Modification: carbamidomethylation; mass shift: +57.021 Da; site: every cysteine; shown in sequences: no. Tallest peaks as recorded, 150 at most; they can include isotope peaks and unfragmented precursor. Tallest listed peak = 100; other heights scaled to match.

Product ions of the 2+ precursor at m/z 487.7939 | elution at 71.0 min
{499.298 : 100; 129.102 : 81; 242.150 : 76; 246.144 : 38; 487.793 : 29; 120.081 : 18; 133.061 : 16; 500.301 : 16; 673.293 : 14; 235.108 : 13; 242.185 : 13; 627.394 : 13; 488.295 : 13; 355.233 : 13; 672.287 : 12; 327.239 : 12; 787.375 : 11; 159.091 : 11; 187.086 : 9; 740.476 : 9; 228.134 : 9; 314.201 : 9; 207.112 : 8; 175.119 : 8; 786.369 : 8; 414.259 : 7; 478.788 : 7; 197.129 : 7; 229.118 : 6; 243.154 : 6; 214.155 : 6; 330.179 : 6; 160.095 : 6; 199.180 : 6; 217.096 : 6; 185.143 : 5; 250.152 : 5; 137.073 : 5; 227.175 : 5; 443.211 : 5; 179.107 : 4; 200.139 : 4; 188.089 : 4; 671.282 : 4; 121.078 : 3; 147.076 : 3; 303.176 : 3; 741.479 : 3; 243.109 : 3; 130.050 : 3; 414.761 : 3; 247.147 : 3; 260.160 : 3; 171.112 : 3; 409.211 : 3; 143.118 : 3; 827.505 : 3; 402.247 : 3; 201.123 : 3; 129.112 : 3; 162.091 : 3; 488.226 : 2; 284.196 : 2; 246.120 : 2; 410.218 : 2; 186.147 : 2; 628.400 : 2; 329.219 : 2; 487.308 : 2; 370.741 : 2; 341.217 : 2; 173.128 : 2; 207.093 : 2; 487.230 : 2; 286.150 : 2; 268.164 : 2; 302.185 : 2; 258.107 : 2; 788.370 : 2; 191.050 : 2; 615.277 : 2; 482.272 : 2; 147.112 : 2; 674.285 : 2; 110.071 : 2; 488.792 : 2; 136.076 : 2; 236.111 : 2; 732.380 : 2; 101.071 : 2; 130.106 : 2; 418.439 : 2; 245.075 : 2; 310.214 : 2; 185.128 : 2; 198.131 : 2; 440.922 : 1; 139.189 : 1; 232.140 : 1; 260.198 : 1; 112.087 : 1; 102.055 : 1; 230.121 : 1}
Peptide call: FSLKPVAGR (0.99)
PTMs: none; Calculated monoisotopic mass: 973.5709 Da; Bond coverage: 8 of 8; Measured neutral mass: 973.573 Da
Labelled peaks: y5 499.298; p 2+ 487.793; Imm-F 120.081; y5 isotope 500.301; b2 235.108; y6 627.394; p 2+ isotope 488.295; y7 740.476; internal VAG 228.134; y6 2+ 314.201; a2 207.112; y1 175.119; y8 2+ 414.259; p-H2O 2+ 478.788; b3-H2O 330.179; b2-H2O 217.096; y5 2+ 250.152; y3 303.176; y7 isotope 741.479; y8 2+ isotope 414.761; y8 827.505; y4 402.247; Imm-R 129.112; y6 isotope 628.400; internal SLK 329.219; y7 2+ 370.741; y3-NH3 286.150; internal PVA 268.164; y5-NH3 482.272; p 2+ 2nd isotope 488.792; b2 isotope 236.111; y2 232.140; Imm-R-NH3 112.087

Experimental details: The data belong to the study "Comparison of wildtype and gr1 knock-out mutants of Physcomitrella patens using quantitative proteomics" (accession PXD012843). Organism: Physcomitrium patens. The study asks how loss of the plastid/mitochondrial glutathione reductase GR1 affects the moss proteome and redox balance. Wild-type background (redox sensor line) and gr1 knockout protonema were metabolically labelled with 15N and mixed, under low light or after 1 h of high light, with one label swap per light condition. Digestion was done with trypsin. Setup: Q Exactive, HCD.